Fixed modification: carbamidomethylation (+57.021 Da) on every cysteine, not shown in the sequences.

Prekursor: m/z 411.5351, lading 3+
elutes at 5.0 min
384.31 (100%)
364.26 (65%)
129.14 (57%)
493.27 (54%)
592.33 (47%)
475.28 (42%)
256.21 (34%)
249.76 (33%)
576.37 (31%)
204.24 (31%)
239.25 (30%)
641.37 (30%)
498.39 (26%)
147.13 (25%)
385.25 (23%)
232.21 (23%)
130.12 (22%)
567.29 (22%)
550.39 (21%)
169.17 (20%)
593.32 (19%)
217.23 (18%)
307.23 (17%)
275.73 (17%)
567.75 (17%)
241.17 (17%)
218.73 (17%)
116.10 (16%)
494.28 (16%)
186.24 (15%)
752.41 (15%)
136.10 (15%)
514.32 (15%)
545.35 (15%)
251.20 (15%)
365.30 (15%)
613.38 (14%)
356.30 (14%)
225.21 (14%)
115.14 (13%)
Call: VRQPCVECGK 99%
Modified residues: only the fixed ones
Calculated monoisotopic mass: 1231.5802 Da
Explained intensity: 56%
Cleavages seen: 9 of 9
Species: Nitrosopumilus maritimus
Measured neutral mass: 1231.583 Da
Order not shown by the fragments: none
What each peak is:
147.13: y1
186.24: y2-H2O
204.24: y2
241.17: b4^2
256.21: b2
356.30: a3
364.26: y3
365.30: y3 M+1
384.31: b3
385.25: b3 M+1
475.28: y4-H2O
493.27: y4
494.28: y4 M+1
567.29: y9^2
592.33: y5
593.32: y5 M+1
641.37: b5
752.41: y6

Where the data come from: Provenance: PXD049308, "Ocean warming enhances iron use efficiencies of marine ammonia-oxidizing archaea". Source species: Nitrosopumilus maritimus SCM1. Experimental condition: strain: SCM1; material: whole cells; medium: trace metal clean medium with 1 mM ammonia. The proteins were cleaved with trypsin. What were the spectra measured on? Orbitrap Fusion. Fragment m/z values are accurate only to about 0.5.